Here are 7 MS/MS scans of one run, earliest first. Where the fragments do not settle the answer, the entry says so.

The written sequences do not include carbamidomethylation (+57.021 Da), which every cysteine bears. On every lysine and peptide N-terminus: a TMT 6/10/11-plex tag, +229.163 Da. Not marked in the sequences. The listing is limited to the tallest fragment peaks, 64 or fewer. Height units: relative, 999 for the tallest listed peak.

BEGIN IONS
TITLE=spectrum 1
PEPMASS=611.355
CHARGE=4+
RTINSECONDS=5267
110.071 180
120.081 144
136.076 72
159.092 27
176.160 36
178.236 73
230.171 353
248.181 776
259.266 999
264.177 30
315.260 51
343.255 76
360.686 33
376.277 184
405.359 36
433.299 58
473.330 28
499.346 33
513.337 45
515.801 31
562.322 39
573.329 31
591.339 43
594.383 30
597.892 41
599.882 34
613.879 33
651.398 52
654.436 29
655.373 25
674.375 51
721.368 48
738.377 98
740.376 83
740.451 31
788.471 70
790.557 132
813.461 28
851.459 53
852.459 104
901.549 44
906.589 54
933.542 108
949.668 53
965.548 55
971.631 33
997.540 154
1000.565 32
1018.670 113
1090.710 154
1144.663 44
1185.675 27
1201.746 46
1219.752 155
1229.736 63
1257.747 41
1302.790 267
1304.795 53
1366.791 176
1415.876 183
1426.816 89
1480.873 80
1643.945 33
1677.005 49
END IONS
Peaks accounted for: y1 +K (376.28), y2 +G (433.30), y3 +K (790.56), y5 +LD (1018.67), b1 +I (343.26), b4 +M[+31.9898]TM (738.38), b5 +L (851.46), a1 (315.26), intact tag (230.17)
Candidate sequences:
#1 IM[+31.9898]TMLLIM[+15.9949]EALDKGK (25%)
#2 IMTM[+31.9898]LLIM[+15.9949]EALDKGK (15%)

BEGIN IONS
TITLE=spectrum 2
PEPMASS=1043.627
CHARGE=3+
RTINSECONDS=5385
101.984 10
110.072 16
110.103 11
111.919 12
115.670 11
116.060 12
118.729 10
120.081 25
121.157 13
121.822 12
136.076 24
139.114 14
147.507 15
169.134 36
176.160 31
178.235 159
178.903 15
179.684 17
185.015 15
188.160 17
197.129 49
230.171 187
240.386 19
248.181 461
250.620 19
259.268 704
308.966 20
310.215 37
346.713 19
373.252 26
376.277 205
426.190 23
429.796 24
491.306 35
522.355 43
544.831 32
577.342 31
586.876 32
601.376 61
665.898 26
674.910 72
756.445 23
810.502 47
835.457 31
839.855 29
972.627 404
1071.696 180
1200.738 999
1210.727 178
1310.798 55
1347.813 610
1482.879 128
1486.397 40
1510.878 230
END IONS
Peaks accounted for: y1 +K (376.28), y2 +N[+0.9840] (491.31), y6^2+ (577.34), y7 +G (1210.73), b3^2+ +KGT (373.25), b4^2+ +L (429.80), b5 +N (972.63), b6 +V (1071.70), b7 +E (1200.74), b8 +F (1347.81), b9 +Y (1510.88), b8-NH3^2+ (665.90), b18-H2O^2+ (1310.80), a9 (1482.88), int PV-CO (169.13), int PV (197.13), int PVL (310.22), imm(F) (120.08), imm(Y) (136.08), intact tag (230.17)
Candidate sequences:
#1 KGTLNVEFYPVLVGSAFKN[+0.9840]K (90%)
Cleavages seen: 11 of 19
From protein: Elongation factor G (fusA, P80868)
Stretches of unproven order: K1-T3, P10-V13, S15-K18

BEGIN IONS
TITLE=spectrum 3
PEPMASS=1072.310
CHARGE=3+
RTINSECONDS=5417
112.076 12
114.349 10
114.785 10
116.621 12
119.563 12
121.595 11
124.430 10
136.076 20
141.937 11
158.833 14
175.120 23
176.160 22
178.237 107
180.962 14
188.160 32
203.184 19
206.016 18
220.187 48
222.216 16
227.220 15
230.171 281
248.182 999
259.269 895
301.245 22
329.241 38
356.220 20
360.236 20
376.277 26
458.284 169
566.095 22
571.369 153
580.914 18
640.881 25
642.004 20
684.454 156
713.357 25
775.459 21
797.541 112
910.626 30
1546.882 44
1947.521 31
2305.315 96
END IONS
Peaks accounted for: y1 +R (175.12), b1 +V (329.24), b2 +E (458.28), b3 +I (571.37), b4 +I (684.45), b5 +I (797.54), b6 +L (910.63), a1 (301.25), intact tag (230.17)
Candidate sequences:
#1 VEIIILPSESKPAPWFSQTVKR selected as M+2 (85%)
Cleavages seen: 7 of 21
From protein: Uncharacterized protein YtxO (ytxO, P46916)
Stretches of unproven order: P7-K21

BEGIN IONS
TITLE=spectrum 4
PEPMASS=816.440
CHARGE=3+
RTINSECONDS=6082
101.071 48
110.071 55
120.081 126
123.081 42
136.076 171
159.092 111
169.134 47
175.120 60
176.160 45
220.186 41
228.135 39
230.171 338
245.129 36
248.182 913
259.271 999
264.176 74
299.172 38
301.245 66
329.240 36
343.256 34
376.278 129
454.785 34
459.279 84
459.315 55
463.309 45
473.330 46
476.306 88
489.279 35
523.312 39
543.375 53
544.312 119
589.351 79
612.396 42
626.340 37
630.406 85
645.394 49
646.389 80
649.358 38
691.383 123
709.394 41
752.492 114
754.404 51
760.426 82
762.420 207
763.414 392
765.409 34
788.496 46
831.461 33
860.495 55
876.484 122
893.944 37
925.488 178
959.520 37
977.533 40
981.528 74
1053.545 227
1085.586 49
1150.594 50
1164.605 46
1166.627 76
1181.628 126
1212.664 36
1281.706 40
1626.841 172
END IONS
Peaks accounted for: y1 +R (175.12), y4 +NLS (489.28), y5 +H (626.34), y6 +Q (754.40), y8 +VQ (981.53), b2 +WQ (544.31), b3 +F (691.38), b4 +A (762.42), b5 +Y (925.49), b6 +Q (1053.55), b7 +L (1166.63), y2-NH3 (245.13), int VQA (299.17), imm(Q) (101.07), imm(H) (110.07), imm(F) (120.08), imm(Y) (136.08), imm(W) (159.09), intact tag (230.17)
Candidate sequences:
#1 WQFAYQLVQAVQQHNLSR selected as M+2 (90%)
#2 WQFAYQLVQ[+0.9840]AVQQHNLSR selected as M+1 (5%)
Cleavages seen: 11 of 17
From protein: ESX secretion system protein YukC (yukC, P71070)
Stretches of unproven order: W1-Q2, V8-A10, V11-Q12, N15-S17

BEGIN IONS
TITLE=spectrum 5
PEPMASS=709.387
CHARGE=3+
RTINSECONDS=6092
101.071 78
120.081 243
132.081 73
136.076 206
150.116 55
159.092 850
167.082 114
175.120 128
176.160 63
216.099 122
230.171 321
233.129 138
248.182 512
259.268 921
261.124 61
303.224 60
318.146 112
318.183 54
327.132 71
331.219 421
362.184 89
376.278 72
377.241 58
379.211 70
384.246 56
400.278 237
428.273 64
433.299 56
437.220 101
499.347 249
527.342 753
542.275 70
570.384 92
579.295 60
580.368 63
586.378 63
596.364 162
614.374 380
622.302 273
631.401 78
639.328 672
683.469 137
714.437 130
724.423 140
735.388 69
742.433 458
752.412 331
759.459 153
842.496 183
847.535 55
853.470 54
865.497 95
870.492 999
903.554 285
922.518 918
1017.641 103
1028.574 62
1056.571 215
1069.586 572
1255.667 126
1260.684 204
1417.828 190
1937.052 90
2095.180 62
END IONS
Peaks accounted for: y1 +R (175.12), y3 +GF (379.21), y4 +Y (542.28), y5 +P (639.33), y6 +L (752.41), y7 +I (865.50), y8 +G (922.52), y9 +F (1069.59), y10 +W (1255.67), b1 +T (331.22), b2 +P (428.27), b3 +V (527.34), b4 +S (614.37), b5 +Q (742.43), b6 +Q (870.49), b7 +W (1056.57), y3-NH3 (362.18), y5-NH3 (622.30), y6-NH3 (735.39), b4-H2O (596.36), b5-H2O (724.42), b6-NH3 (853.47), a1 (303.22), a2 (400.28), a3 (499.35), a4 (586.38), a5 (714.44), a6 (842.50), a7 (1028.57), int SQ (216.10), int PY-CO (233.13), int PY (261.12), int PYG (318.15), int FGI (318.18), imm(Q) (101.07), imm(F) (120.08), imm(Y) (136.08), imm(W) (159.09), intact tag (230.17)
Candidate sequences:
#1 TPVSQQWFGILPYGFR selected as M+1 (99%)
Cleavages seen: 14 of 15
From protein: Uncharacterized protein YqzE (yqzE, O32020)
Stretches of unproven order: G14-F15

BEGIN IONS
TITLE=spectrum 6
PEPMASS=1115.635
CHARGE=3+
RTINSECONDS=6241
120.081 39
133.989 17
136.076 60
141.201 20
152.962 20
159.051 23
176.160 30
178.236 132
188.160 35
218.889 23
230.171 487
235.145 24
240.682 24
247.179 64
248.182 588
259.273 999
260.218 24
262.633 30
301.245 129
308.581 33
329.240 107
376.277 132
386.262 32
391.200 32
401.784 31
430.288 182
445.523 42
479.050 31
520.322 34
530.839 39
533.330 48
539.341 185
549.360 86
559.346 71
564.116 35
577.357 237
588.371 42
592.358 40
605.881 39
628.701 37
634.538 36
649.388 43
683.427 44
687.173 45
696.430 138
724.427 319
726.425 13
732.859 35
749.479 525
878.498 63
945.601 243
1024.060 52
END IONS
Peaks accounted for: y1 +K (376.28), y2 +Y (539.34), y4 +PI (749.48), y6 +PV (945.60), b1 +V (329.24), b2 +T (430.29), b3 +F (577.36), b4 +F (724.43), b6 +PG (878.50), b3-H2O (559.35), a1 (301.25), a3 (549.36), a4 (696.43), int GAYK (649.39), imm(F) (120.08), imm(Y) (136.08), intact tag (230.17)
Candidate sequences:
#1 VTFFPGYTYGQFIGAYKPVPIYK selected as M+1 (90%)
Cleavages seen: 9 of 22
From protein: Type II restriction enzyme BsuMI component YdiS (ydiS, O34885)
Stretches of unproven order: P5-G6, Y7-K17, P18-V19, P20-I21

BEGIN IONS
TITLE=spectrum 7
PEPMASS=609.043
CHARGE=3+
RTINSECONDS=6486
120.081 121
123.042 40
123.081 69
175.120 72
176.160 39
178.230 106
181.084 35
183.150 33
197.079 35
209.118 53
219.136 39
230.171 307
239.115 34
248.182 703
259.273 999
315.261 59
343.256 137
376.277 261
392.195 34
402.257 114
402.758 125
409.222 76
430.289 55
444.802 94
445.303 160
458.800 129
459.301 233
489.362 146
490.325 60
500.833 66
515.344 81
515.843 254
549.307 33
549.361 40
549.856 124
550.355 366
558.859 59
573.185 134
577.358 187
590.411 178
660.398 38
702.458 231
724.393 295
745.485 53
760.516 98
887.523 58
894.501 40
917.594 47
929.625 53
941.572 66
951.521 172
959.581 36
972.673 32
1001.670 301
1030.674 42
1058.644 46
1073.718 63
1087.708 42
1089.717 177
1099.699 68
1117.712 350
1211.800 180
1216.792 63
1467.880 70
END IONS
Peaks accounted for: y1 +K (376.28), y2 +L (489.36), y3 +T (590.41), y5 +GL (760.52), b2 +SL (430.29), b3 +F (577.36), b4 +M[+15.9949] (724.39), b6 +IG (894.50), b7 +G (951.52), b4-CH4SO (660.40), b7-CH4SO (887.52), a3 (549.36), imm(F) (120.08), intact tag (230.17)
Candidate sequences:
#1 SLFM[+15.9949]IGGLGLTLK selected as M+1 (98%)
Cleavages seen: 9 of 12
From protein: NADH dehydrogenase-like protein YumB (yumB, O05267)
Stretches of unproven order: S1-L2, I5-G6, G9-L10

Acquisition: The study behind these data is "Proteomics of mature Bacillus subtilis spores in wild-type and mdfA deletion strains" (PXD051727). Taxonomy: Bacillus subtilis PY79. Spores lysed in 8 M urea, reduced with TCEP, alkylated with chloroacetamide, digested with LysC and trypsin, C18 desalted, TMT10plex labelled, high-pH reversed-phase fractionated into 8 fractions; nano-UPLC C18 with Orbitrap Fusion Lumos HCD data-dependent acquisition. Conditions of this sample: strain: PY79; material: mature spores; extract: high pH reversed-phase peptide fraction; fraction: 8. Enzyme used for proteolysis: trypsin.